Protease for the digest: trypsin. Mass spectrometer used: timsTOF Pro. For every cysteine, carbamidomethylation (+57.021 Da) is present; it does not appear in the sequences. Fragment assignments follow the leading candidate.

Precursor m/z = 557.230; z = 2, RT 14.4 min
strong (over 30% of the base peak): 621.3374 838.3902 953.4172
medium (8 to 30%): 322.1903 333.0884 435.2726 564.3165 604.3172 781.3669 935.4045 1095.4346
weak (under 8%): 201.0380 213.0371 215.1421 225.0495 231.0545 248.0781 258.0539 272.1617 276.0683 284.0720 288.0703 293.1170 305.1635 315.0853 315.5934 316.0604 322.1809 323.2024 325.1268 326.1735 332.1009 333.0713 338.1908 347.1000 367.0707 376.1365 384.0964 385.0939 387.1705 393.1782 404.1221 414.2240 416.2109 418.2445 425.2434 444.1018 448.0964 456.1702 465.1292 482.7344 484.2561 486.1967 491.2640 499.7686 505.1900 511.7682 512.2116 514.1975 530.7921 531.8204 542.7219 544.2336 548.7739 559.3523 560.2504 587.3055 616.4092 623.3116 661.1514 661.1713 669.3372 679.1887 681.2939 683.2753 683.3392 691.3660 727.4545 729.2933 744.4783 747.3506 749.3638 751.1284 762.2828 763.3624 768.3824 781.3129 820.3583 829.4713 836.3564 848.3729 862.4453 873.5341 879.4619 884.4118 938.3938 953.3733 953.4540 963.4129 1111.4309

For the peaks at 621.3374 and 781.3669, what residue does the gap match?
The residue mass of cysteine (C) with carbamidomethylation is 160.0306, which matches the gap of 160.0295.

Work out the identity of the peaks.
y2 322.1903, y3 435.2726, y4 564.3165, y5 621.3374, y6 781.3669, y7 838.3902, y8 953.4172, b2 276.0683, b3 333.0884, b6 679.1887, y2-NH3 305.1635, y3-NH3 418.2445, y5-NH3 604.3172, y6-H2O 763.3624, y8-H2O 935.4045, b2-H2O 258.0539, b6-H2O 661.1713, int. GCGE 404.1221

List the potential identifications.
CDGCGEIFR (prob. 0.99)

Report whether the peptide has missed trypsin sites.
It has none.